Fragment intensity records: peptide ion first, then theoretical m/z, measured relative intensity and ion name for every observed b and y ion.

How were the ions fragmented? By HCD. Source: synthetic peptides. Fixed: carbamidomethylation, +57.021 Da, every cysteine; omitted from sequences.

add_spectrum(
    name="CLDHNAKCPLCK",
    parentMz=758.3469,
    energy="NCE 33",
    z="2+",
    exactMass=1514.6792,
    mass_to_charge=np.array([147.113, 274.122, 307.143, 389.149, 420.228, 500.210, 517.280, 526.208, 548.737, 564.276, 605.279, 621.790, 640.251, 677.311, 678.332, 685.294, 711.288, 805.406, 839.383, 876.443, 990.486, 999.414, 1096.466, 1127.545, 1209.550, 1242.572]),
    ab=np.array([14.5, 11.2, 100.0, 14.3, 10.2, 14.6, 68.4, 16.9, 14.9, 43.2, 11.9, 23.0, 25.6, 41.9, 15.8, 14.8, 30.2, 19.8, 17.1, 34.2, 33.6, 17.6, 7.1, 19.1, 25.0, 14.6]),
    ion=["y1", "b2", "y2", "b3", "y3", "b8++", "y4", "b4", "b9++", "y9++", "b10++", "y10++", "b5", "y5", "y11++", "b11++", "b6", "y6", "b7", "y7", "y8", "b8", "b9", "y9", "b10", "y10"]
)

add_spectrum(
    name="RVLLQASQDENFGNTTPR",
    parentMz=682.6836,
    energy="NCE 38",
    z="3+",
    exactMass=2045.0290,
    mass_to_charge=np.array([175.119, 241.676, 256.177, 272.172, 305.705, 341.224, 369.261, 373.219, 384.740, 474.267, 482.345, 506.283, 588.310, 610.404, 645.331, 681.441, 701.360, 768.473, 792.400, 896.531, 906.443, 1011.558, 1035.485, 1140.601, 1150.512, 1254.644, 1278.571, 1365.603]),
    ab=np.array([14.1, 1.4, 6.8, 47.9, 11.3, 4.3, 32.9, 19.6, 1.5, 20.1, 71.0, 1.1, 22.4, 81.3, 100.0, 52.0, 1.7, 26.9, 48.3, 15.4, 39.6, 39.1, 18.1, 15.9, 20.0, 12.4, 2.4, 1.9]),
    ion=["y1", "b4++", "b2", "y2", "b5++", "b6++", "b3", "y3", "b7++", "y4", "b4", "b9++", "y5", "b5", "y6", "b6", "b12++", "b7", "y7", "b8", "y8", "b9", "y9", "b10", "y10", "b11", "y11", "y12"]
)

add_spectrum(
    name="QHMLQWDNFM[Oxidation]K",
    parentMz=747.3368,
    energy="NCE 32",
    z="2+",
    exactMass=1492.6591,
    mass_to_charge=np.array([147.113, 266.125, 294.148, 397.165, 441.217, 510.249, 555.260, 638.308, 670.286, 683.308, 824.387, 856.366, 984.424, 1053.457, 1097.508, 1228.549]),
    ab=np.array([57.4, 100.0, 82.2, 91.0, 40.3, 41.0, 68.0, 26.6, 51.5, 30.2, 11.8, 81.4, 68.6, 11.0, 69.1, 69.4]),
    ion=["y1", "b2", "y2", "b3", "y3", "b4", "y4", "b5", "y5", "y10++", "b6", "y6", "y7", "b8", "y8", "y9"]
)